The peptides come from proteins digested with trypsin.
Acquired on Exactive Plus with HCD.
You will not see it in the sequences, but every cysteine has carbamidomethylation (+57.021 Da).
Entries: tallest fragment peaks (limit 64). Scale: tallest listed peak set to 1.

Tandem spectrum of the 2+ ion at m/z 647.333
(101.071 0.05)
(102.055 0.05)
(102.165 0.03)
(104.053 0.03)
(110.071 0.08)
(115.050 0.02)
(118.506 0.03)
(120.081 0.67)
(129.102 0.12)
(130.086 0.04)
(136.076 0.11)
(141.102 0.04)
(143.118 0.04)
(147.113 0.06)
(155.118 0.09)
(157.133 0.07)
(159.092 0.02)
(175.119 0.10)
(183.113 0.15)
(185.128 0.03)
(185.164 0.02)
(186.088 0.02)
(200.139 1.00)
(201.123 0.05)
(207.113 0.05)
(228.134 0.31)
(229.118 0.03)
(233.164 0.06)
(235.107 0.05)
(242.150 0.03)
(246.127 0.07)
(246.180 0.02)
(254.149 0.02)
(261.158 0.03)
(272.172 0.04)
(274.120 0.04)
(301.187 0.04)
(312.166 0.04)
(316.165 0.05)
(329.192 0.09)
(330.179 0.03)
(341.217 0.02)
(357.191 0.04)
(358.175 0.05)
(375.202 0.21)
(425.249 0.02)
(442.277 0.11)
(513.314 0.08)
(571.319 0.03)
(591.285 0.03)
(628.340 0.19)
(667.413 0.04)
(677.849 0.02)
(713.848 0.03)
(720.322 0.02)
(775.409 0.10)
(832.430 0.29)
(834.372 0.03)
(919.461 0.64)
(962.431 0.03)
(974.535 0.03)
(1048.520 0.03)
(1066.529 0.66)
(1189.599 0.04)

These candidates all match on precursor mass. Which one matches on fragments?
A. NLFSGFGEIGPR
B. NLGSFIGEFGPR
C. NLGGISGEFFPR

A, sequence NLFSGFGEIGPR. Count the b and y ions that match: 12 for A, 6 for B and 4 for C.

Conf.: very strong
Assignments: 175.119 [y1], 272.172 [y2], 329.192 [y3], 442.277 [y4], 571.319 [y5], 628.340 [y6], 775.409 [y7], 832.430 [y8], 919.461 [y9], 1066.529 [y10], 228.134 [b2], 375.202 [b3], 312.166 [y3-NH3], 425.249 [y4-NH3], 1048.520 [y10-H2O], 357.191 [b3-H2O], 358.175 [b3-NH3], 834.372 [b8-H2O], 200.139 [a2], 207.113 [internal-FS-CO], 233.164 [internal-LF-CO], 235.107 [internal-FS], 261.158 [internal-LF], 102.055 [immonium E], 120.081 [immonium F]